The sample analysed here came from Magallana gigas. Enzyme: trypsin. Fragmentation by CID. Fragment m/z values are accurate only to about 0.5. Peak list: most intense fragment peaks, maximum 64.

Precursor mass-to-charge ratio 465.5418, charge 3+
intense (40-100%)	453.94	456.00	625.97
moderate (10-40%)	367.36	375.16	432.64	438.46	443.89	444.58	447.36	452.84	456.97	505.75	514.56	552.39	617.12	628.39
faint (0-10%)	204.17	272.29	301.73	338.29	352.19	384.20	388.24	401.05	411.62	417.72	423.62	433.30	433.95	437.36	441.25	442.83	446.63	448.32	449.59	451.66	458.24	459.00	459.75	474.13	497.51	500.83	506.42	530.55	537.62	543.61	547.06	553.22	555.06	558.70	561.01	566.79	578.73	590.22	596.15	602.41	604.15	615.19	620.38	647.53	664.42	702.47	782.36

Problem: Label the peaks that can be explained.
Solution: y3 at 367.36; y5 at 628.39; y9²⁺ at 552.39; y10²⁺ at 625.97; b6 at 620.38; b7²⁺ at 384.20; y9-H2O²⁺ at 543.61; b6-H2O at 602.41

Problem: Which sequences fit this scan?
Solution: {"GSFRGDM(+15.99)NFYGK": 0.99}

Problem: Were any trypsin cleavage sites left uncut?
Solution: 1 left uncut: after R4.

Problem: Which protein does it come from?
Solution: methylmalonate-semialdehyde dehydrogenase (CoA acylating) (CGI_10016140, K1R252), residues 480 to 491 (not unique: other genes encoding it, 7).

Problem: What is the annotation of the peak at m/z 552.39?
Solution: m/z 552.39: y9²⁺, the last 9 residues (RGDMNFYGK), charge 2+.

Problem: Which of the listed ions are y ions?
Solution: y3, y5, y9 and y10.